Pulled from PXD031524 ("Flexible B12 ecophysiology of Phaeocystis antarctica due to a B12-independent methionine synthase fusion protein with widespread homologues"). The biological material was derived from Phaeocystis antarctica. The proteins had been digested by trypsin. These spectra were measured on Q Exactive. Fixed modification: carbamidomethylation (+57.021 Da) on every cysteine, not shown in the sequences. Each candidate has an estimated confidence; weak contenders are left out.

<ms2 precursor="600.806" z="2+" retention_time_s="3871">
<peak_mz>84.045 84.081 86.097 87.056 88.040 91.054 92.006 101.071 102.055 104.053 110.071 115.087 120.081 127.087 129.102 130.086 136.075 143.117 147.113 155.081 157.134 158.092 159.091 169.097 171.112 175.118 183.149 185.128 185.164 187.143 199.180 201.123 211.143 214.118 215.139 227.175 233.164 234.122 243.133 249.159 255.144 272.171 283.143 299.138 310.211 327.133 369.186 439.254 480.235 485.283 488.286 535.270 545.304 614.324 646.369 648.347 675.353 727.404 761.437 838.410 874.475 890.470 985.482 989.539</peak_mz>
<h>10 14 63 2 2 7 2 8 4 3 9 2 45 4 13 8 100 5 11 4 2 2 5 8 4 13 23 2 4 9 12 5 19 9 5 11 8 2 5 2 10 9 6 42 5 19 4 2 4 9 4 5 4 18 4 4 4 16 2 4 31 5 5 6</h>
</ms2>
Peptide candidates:
  YYFIEVNPR, probability 0.99
PTMs: none
Elemental formula: C58H81N13O15
Monoisotopic mass: 1199.5975 Da
Explained intensity: 60%
Protein match: Pyruvate carboxylase (PANT1444_LOCUS3709, A0A7S0HFK9)
Location: 319-327
Protein's organism: Phaeocystis antarctica
Labelled peaks: 175.118 y1 | 272.171 y2 | 485.283 y4 | 614.324 y5 | 727.404 y6 | 874.475 y7 | 327.133 b2 | 158.092 y1-NH3 | 255.144 y2-NH3 | 369.186 y3-NH3 | 299.138 a2 | 214.118 internal VN | 215.139 internal IE-CO | 243.133 internal IE | 84.045 imm. E-H2O | 86.097 imm. L/I | 87.056 imm. N | 102.055 imm. E | 120.081 imm. F | 136.075 imm. Y